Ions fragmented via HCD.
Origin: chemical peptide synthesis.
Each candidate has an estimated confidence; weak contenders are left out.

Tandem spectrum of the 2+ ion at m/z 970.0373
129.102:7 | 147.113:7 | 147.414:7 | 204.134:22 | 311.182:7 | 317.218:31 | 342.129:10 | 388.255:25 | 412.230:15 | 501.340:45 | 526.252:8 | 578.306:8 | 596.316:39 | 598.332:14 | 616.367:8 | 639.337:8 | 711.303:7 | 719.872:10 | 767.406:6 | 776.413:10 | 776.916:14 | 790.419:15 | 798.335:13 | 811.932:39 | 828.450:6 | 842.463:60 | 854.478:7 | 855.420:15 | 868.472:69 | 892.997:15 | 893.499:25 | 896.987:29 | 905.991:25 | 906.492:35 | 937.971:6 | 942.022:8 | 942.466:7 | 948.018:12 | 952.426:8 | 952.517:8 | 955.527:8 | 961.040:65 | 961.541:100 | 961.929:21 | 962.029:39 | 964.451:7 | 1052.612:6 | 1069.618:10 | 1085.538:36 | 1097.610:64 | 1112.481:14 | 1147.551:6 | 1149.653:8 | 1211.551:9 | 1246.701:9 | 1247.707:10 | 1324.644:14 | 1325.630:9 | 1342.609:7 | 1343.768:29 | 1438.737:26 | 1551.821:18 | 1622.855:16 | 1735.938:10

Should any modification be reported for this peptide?
None.

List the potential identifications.
GPRTPSPPPPIPEDIALGK - firm, 99%

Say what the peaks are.
961.541 is p-H2O++ isotope; 868.472 is b17++; 961.040 is p-H2O++; 1097.610 is b11; 842.463 is y8; 501.340 is y5; 811.932 is b16++; 596.316 is b6; 317.218 is y3; 896.987 is b18++; 1343.768 is y13; 1438.737 is b14; 893.499 is y17++ isotope; 388.255 is y4; 204.134 is y2; 1551.821 is b15; 1622.855 is b16; 892.997 is y17++; 790.419 is b8; 412.230 is b4; 776.916 is b15++ isotope; 719.872 is b14++; 342.129 is int PED; 1735.938 is b17; 1247.707 is y12 isotope; 1069.618 is a11; 776.413 is b15++; 1246.701 is y12; 1149.653 is y11; 526.252 is int PEDIA; 578.306 is b6-H2O; 616.367 is y6; 639.337 is int PEDIAL; 311.182 is b3; 129.102 is y1-H2O; 147.113 is y1; 767.406 is b15-H2O++